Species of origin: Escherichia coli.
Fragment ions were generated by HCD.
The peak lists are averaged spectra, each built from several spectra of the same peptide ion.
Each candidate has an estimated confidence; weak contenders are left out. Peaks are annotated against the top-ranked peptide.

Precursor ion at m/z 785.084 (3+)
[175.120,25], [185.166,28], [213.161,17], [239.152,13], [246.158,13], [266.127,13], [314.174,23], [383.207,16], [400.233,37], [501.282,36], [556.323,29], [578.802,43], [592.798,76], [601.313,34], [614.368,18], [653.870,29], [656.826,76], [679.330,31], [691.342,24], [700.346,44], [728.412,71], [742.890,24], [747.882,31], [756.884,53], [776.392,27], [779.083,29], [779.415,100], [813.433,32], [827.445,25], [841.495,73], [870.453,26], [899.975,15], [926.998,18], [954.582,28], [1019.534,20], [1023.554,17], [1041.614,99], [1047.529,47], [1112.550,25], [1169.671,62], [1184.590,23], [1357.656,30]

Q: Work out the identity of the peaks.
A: 175.120: y1; 400.233: y3; 501.282: y4; 614.368: y5; 728.412: y6; 841.495: y7; 954.582: y8; 1041.614: y9; 1169.671: y10; 653.870: y11^2; 556.323: b5; 827.445: b8; 1047.529: b10; 1184.590: b11; 592.798: b11^2; 656.826: b12^2; 700.346: b13^2; 756.884: b14^2; 813.433: b15^2; 870.453: b16^2; 926.998: b17^2; 383.207: y3-NH3; 239.152: b2-NH3; 691.342: b13-H2O^2; 747.882: b14-H2O^2; 1019.534: a10; 779.083: prec-H2O^3; 779.415: prec-NH3^3; 266.127: int HQ

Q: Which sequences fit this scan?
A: VRKGDAAEGYHQSLINITPQR
Est. probability: 99%

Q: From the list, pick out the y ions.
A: y1, y3, y4, y5, y6, y7, y8, y9, y10 and y11.

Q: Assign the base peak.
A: The peak at m/z 779.415 is assigned to prec-NH3^3, which represents the whole peptide after loss of ammonia.

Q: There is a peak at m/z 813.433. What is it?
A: The signal at m/z 813.433 is annotated b15^2: the first 15 residues (VRKGDAAEGYHQSLI), charge 2+.

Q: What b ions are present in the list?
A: b5, b8, b10, b11, b12, b13, b14, b15, b16 and b17.